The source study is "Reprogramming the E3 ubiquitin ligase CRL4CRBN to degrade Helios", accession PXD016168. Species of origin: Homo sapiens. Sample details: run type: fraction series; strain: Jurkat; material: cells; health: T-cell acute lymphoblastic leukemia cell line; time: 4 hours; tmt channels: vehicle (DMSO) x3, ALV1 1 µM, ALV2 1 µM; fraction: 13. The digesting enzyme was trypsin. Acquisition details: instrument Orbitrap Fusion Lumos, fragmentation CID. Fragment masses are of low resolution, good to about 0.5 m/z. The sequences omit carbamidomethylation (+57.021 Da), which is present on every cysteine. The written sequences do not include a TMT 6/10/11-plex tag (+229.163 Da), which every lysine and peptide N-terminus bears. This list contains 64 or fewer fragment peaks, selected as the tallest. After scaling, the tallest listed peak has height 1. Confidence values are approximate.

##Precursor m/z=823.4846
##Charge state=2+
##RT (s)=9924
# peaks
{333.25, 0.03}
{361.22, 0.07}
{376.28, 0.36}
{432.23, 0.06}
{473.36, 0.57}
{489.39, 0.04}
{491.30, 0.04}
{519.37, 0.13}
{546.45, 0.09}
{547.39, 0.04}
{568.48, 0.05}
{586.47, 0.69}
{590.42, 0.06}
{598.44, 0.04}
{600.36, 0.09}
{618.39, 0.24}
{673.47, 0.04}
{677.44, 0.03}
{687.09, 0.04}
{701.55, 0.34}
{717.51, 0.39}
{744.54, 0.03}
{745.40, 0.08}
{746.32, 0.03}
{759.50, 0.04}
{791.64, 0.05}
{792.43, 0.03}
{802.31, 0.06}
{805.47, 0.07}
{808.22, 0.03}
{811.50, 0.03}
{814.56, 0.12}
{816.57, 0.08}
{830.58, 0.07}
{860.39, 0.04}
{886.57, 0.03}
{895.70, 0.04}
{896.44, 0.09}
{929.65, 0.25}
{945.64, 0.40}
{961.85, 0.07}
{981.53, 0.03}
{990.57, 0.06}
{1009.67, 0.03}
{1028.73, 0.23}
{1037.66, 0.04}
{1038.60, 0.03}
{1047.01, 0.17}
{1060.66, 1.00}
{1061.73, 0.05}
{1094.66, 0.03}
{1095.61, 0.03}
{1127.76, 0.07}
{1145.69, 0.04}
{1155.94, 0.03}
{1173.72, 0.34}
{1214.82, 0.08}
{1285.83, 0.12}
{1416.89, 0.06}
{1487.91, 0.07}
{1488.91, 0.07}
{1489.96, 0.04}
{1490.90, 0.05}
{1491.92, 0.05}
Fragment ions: 333.25 -> a1, 361.22 -> b1, 376.28 -> y1, 432.23 -> b2, 473.36 -> y2, 491.30 -> a3, 519.37 -> b3, 568.48 -> y3-H2O, 586.47 -> y3, 590.42 -> a4, 600.36 -> b4-H2O, 618.39 -> b4, 701.55 -> y4, 717.51 -> b5, 814.56 -> precursor-H2O++, 816.57 -> y5, 830.58 -> b6, 929.65 -> y6, 945.64 -> b7, 1028.73 -> y7, 1060.66 -> b8, 1061.73 -> b8 isotope, 1127.76 -> y8, 1145.69 -> a9, 1173.72 -> b9, 1214.82 -> y9, 1285.83 -> y10
Peptide matches:
#1 MASVVIDDLPK (high)
Formula: C68[13C]8H130N14[15N]2O21S
Cleavages seen: 10 of 10
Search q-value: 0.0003
Species: Homo sapiens
Observed mass: 1644.955 Da
Residues whose order the peaks leave open: none